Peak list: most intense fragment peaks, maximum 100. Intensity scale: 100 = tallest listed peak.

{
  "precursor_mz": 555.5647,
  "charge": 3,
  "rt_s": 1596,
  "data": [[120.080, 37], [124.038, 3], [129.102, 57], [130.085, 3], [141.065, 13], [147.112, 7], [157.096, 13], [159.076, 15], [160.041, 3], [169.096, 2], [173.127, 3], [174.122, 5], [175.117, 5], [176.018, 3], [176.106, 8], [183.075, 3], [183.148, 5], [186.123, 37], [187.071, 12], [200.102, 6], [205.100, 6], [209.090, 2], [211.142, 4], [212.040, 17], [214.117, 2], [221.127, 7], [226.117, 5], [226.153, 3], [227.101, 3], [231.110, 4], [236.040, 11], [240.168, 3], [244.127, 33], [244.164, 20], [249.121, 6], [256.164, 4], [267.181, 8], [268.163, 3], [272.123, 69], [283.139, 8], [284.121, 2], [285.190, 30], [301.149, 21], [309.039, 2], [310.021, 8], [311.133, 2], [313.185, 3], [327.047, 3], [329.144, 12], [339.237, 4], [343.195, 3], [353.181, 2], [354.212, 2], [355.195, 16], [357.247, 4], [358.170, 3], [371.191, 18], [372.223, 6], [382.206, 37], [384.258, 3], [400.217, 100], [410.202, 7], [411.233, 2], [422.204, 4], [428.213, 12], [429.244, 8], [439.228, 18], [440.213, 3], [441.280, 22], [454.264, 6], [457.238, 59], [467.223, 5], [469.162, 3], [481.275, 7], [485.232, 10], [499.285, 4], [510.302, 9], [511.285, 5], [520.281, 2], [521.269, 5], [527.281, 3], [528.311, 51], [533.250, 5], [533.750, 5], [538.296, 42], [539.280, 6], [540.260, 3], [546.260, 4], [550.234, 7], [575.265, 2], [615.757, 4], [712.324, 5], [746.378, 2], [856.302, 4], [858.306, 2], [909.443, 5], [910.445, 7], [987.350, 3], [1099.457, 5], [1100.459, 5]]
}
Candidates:
1) GEFTMGSNEHSDEPK	probable, 90%
Mods: none; Elemental formula: C68H101N19O28S; Calculated monoisotopic mass: 1663.6784 Da; Precursor mass error: -3.7 ppm; Explained intensity: 18%; Bonds covered: 7 of 14; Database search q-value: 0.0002; Observed mass: 1663.672 Da; Order not shown by the fragments: G1-E2, F3-T4, G6-E9, S11-E13
Assignments: {"120.080": "imm(F)", "129.102": "y_1-18", "130.085": "y_1-17", "147.112": "y_1", "159.076": "a_2", "187.071": "b_2", "226.153": "y_2-18", "244.164": "y_2", "355.195": "y_3-18", "550.234": "y_10^2", "575.265": "y_5", "615.757": "y_11^2", "712.324": "y_6", "1099.457": "y_10", "1100.459": "y_10 iso1"}

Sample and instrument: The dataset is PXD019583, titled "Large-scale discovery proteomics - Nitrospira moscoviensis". The biological material was derived from Nitrospira moscoviensis. Sample details: run type: fraction series; strain: M-1; genome: NZ_CP011801.1; material: cells; medium: NOB mineral salts medium with nitrite; setting: membrane bioreactor, steady state; extract: soluble protein fraction, high pH reversed-phase fractionated; fraction: high pH fraction 2. The enzyme used for digestion was trypsin. The instrument was Q Exactive.